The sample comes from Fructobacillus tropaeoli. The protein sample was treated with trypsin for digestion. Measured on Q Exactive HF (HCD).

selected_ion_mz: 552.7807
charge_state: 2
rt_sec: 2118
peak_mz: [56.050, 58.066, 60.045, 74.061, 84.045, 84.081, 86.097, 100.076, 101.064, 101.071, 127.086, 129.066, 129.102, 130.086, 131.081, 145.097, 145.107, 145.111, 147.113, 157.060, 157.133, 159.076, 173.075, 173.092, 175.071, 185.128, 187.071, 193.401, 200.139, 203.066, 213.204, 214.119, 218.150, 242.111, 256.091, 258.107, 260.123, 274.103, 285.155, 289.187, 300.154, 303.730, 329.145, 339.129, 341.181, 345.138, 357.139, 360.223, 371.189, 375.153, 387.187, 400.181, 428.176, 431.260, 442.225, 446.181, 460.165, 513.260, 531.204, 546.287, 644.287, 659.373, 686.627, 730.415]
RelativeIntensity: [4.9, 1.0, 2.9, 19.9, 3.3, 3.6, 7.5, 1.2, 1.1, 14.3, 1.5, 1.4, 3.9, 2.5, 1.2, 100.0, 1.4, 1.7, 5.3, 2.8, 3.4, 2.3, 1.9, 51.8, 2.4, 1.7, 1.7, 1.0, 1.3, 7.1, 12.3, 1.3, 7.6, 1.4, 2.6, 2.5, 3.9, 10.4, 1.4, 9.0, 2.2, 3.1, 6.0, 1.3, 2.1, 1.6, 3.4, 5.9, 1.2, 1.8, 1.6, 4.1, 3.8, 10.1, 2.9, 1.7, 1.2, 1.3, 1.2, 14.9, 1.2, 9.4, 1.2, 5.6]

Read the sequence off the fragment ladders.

From precursor m/z 552.7807 and charge 2+, the neutral mass comes to 1103.547 Da.

We read the y series from the C-terminus, starting from water plus a proton (19.018):
y1 147.113: +128.095 = K
y2 218.150: +71.037 = A
y3 289.187: +71.037 = A
y4 360.223: +71.036 = A
y5 431.260: +71.037 = A
y6 546.287: +115.027 = D
y7 659.373: +113.086 = L/I
y8 730.415: +71.042 = A
MH+ exceeds the last y ion by 374.14, corresponding to a gap that this step does not resolve

b-ion series, N-terminus onward, starting at 1.007 (a proton):
b2 173.092: +172.085 = maybe A + T; order not shown
b3 260.123: +87.031 = S
b4 375.153: +115.030 = D

Combined: (172.085 Da)SDALDAAAAK. These steps give only the mass of each gap. I and L are not distinguished.

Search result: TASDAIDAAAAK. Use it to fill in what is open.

The gap of 172.085 is TA, calculated 172.085.
Whole peptide: calculated 1103.546 Da, measured 1103.547.

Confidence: 99%
Assigned peaks:
- 60.045: Imm-S
- 74.061: a1
- 84.081: Imm-K-NH3
- 86.097: Imm-L/I
- 129.102: y1-H2O
- 130.086: y1-NH3
- 131.081: internal AS-CO
- 145.097: a2
- 147.113: y1
- 157.133: internal AI-CO
- 159.076: internal AS
- 173.092: b2
- 175.071: internal SD-CO
- 185.128: internal AI
- 187.071: internal DA
- 200.139: y2-H2O
- 203.066: internal SD
- 214.119: internal AAA
- 218.150: y2
- 242.111: b3-H2O
- 256.091: internal ASD-H2O
- 258.107: internal DAA
- 260.123: b3
- 274.103: internal ASD
- 285.155: internal AAAA
- 289.187: y3
- 300.154: internal DAI
- 329.145: internal DAAA
- 345.138: internal ASDA
- 357.139: b4-H2O
- 360.223: y4
- 375.153: b4
- 387.187: internal SDAI
- 428.176: b5-H2O
- 431.260: y5
- 546.287: y6
- 659.373: y7
- 730.415: y8